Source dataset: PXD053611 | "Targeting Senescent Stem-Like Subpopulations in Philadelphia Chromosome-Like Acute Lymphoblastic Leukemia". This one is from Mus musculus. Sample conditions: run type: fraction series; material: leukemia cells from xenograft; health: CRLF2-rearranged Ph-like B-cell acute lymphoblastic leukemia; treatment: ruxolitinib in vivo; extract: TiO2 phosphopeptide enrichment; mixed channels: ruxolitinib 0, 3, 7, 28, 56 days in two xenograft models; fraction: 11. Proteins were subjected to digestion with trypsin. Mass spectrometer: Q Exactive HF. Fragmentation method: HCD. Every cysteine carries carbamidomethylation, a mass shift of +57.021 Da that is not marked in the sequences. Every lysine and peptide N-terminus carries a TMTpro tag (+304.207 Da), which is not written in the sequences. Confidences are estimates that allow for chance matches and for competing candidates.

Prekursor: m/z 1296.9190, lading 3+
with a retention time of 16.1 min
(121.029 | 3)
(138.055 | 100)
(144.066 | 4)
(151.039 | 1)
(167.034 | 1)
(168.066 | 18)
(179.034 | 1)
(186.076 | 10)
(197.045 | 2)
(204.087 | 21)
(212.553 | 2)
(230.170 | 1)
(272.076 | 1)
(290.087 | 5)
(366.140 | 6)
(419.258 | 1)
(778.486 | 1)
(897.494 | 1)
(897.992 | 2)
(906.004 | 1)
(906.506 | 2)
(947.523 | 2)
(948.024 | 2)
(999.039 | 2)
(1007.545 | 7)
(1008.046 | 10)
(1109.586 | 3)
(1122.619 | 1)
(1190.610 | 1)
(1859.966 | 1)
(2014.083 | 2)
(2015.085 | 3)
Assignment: NGVNGTGENGRK with an N-glycan of about 2077 Da, composition not settled, taking the precursor as the M+1 isotope peak
Posterior probability: 90%
Precursor neutral mass: 3887.735 Da
Assignments: 778.49 = y4, 1122.62 = y8, 419.26 = b1, 947.52 = y6-NH3, 138.06 = HexNAc fragment oxonium, 144.07 = HexNAc fragment oxonium, 168.07 = HexNAc-2H2O oxonium, 186.08 = HexNAc-H2O oxonium, 204.09 = HexNAc oxonium, 366.14 = HexHexNAc oxonium, 906.00 = Y0 2+, 1007.55 = Y1 2+, 2014.08 = Y1, 906.51 = Y0 2+ 13C, 1008.05 = Y1 2+ 13C, 2015.09 = Y1 13C